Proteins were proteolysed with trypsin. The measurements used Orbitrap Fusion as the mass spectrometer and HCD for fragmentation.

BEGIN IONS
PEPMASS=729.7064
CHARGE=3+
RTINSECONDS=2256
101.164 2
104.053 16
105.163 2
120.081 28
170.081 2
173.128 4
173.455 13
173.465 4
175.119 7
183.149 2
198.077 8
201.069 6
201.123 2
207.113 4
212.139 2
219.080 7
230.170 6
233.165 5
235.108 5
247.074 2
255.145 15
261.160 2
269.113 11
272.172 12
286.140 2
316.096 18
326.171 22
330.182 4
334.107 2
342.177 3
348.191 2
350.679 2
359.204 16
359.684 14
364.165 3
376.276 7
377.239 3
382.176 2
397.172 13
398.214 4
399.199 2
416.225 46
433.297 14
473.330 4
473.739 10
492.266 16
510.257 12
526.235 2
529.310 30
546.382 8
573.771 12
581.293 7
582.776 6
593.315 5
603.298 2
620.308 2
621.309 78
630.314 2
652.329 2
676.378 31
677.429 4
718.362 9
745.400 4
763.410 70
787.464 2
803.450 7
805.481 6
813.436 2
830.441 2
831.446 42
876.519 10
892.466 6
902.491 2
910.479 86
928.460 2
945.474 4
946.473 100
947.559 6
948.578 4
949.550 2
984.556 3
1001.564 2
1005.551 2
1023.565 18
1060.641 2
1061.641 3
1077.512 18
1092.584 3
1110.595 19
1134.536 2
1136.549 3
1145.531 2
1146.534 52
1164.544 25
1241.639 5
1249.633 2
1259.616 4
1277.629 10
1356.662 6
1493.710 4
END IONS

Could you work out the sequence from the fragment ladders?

The uncharged mass of the precursor at m/z 729.7064 (3+) is 2186.097 Da.

y series | from C-terminus | start H2O + H+ (19.018):
y1 175.119: +156.101 = R
y2 272.172: +97.053 = P
y3 359.204: +87.032 = S
y4 416.225: +57.021 = G
y5 529.310: +113.085 = L/I
y6 676.378: +147.068 = F
y7 763.410: +87.032 = S
y8 910.479: +147.069 = F
y9 1023.565: +113.086 = L/I
y10 1110.595: +87.030 = S
y11 1241.639: +131.044 = M
y12 1356.662: +115.023 = D
Intact peptide (MH+) less the final y ion: 830.44 = a gap (residues unknown)

b series from the N-terminal end, starting value H+ (1.007):
b1 377.239: +376.232 = F with the terminal +229.16
b2 492.266: +115.027 = D
b3 621.309: +129.043 = E
b4 718.362: +97.053 = P
b5 831.446: +113.084 = L/I
b6 946.473: +115.027 = D
b7 1077.512: +131.039 = M
b8 1164.544: +87.032 = S
b9 1277.629: +113.085 = L/I

Answer: the peptide is [+229.1629]-FDEPLDMSLFSFIGSPR, with calculated mass 2186.092 Da. The mass differences alone cannot distinguish L from I.

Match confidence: 99%
Peak labels:
y1 +R	175.119
y2 +P	272.172
y3 +S	359.204
y4 +G	416.225
y5 +I	529.310
y6 +F	676.378
y7 +S	763.410
y8 +F	910.479
y9 +L	1023.565
y10 +S	1110.595
y11 +M	1241.639
y12 +D	1356.662
b1 +[+229.1629]-F	377.239
b2 +D	492.266
b3 +E	621.309
b4 +P	718.362
b5 +L	831.446
b6 +D	946.473
b7 +M	1077.512
b8 +S	1164.544
b9 +L	1277.629
y2-NH3	255.145
y3-NH3	342.177
y4-H2O	398.214
y4-NH3	399.199
y6-NH3 2+	330.182
y7-H2O	745.400
y8-H2O	892.466
y9-H2O	1005.551
y10-H2O	1092.584
b3-H2O	603.298
b5-H2O	813.436
b6-H2O	928.460
b8-H2O	1146.534
b9-H2O	1259.616
b11-H2O	1493.710
a3	593.315
a5	803.450
a8	1136.549
a9	1249.633
int SL-CO	173.128
int MS-H2O	201.069
int SL	201.123
int FS-CO	207.113
int MS	219.080
int LF-CO	233.165
int FS	235.108
int DM	247.074
int LF	261.160
int DMS-H2O	316.096
int PLD	326.171
int DMS	334.107
int SLF	348.191
int FSF-H2O	364.165
int FSF	382.176
imm. M	104.053
imm. F	120.081
tag ion	230.170